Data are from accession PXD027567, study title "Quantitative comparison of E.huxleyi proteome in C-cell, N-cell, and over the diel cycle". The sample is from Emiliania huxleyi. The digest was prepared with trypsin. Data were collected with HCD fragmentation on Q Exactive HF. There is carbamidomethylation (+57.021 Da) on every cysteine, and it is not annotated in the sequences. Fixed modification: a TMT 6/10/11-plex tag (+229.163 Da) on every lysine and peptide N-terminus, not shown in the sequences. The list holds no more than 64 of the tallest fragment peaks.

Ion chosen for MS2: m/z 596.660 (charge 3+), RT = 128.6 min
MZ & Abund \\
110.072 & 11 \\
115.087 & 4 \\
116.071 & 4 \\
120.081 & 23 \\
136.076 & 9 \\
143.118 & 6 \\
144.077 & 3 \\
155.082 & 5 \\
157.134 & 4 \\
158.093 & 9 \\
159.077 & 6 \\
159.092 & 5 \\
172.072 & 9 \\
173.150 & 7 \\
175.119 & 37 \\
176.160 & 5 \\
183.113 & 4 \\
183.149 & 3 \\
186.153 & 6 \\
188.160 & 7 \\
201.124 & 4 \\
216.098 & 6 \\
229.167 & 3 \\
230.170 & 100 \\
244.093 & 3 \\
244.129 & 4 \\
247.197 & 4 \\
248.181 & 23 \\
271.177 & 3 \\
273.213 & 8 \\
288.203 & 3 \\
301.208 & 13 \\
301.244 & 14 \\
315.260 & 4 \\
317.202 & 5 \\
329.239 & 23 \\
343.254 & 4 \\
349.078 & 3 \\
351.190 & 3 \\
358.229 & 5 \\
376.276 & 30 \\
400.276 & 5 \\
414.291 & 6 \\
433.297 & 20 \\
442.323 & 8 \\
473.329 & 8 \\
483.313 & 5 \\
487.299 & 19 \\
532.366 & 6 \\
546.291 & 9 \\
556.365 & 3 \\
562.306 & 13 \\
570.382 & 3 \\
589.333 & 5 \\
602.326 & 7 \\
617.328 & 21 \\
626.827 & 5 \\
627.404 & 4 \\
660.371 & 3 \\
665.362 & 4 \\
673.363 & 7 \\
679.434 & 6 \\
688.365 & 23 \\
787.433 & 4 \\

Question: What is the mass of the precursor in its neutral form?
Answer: M = (m/z − 1.00728) × 3 = 1786.958 Da.

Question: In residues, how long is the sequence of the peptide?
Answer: It contains 17 residues.

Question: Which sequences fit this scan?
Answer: VCGAAVTGGLADGAAIR (confidence 99%)

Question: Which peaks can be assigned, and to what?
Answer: [(158.093, "y1-NH3"), (175.119, "y1"), (216.098, "internal TGG"), (230.170, "cleaved tag"), (244.093, "internal ADG"), (271.177, "y2-NH3"), (288.203, "y2"), (301.244, "a1"), (329.239, "b1"), (487.299, "y5"), (546.291, "b3"), (589.333, "a4"), (602.326, "y6"), (617.328, "b4"), (660.371, "a5"), (673.363, "y7"), (688.365, "b5"), (787.433, "b6")]

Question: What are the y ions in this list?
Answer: y1, y2, y5, y6 and y7.

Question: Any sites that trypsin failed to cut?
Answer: No site was missed.

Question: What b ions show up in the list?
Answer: b1, b3, b4, b5 and b6.